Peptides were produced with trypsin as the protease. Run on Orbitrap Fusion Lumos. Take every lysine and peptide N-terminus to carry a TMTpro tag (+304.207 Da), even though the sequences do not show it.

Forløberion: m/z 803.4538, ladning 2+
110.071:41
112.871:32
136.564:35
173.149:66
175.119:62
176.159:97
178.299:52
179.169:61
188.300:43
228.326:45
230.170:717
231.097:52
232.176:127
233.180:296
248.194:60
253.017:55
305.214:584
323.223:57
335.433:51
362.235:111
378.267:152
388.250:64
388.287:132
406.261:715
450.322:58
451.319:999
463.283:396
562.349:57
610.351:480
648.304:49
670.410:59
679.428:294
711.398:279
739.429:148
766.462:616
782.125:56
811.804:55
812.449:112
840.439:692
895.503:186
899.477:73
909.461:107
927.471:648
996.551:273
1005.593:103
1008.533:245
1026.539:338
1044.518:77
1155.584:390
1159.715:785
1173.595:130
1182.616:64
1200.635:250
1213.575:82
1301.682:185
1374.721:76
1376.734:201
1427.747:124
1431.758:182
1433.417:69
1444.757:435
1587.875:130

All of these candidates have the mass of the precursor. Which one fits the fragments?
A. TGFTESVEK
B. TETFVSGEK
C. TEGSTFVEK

The answer is A.

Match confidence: 0.99
Ions assigned: 231.097: int TE, 305.214: cleaved tag, 378.267: a1, 406.261: b1, 451.319: y1, 463.283: b2, 562.349: y2-H2O, 610.351: b3, 679.428: y3, 711.398: b4, 766.462: y4, 812.449: a5, 840.439: b5, 895.503: y5, 899.477: a6, 909.461: b6-H2O, 927.471: b6, 996.551: y6, 1008.533: b7-H2O, 1026.539: b7, 1155.584: b8, 1200.635: y8